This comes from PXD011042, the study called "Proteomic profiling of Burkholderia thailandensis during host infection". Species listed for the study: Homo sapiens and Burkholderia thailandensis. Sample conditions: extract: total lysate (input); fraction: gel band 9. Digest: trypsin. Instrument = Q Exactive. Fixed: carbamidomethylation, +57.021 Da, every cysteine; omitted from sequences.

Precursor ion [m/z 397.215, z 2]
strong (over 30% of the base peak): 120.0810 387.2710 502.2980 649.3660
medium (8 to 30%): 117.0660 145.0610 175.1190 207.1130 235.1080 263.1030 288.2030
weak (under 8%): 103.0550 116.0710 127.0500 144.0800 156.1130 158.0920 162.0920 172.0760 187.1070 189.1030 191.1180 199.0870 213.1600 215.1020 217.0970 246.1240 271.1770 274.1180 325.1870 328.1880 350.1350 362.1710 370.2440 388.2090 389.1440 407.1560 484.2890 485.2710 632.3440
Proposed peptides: {"GSFDVLR": "99%"}
PTMs: none
Theoretical neutral mass: 792.4130 Da
Bond coverage: 5 of 6
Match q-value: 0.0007
Species: Burkholderia thailandensis
Measured neutral mass: 792.415 Da
Interpreted peaks:
117.0660  a2+
120.0810  immonium F
127.0500  b2-H2O+
145.0610  b2+
158.0920  y1-NH3+
175.1190  y1+
187.1070  int(DV-CO)
207.1130  int(SF-CO)
213.1600  int(VL)
215.1020  int(DV)
217.0970  int(SF-H2O)
235.1080  int(SF)
263.1030  int(FD)
271.1770  y2-NH3+
274.1180  b3-H2O+
288.2030  y2+
325.1870  y5++
328.1880  int(DVL)
350.1350  int(SFD)
362.1710  int(FDV)
370.2440  y3-NH3+
387.2710  y3+
388.2090  precursor-H2O++
389.1440  b4-H2O+
407.1560  b4+
484.2890  y4-H2O+
485.2710  y4-NH3+
502.2980  y4+
632.3440  y5-NH3+
649.3660  y5+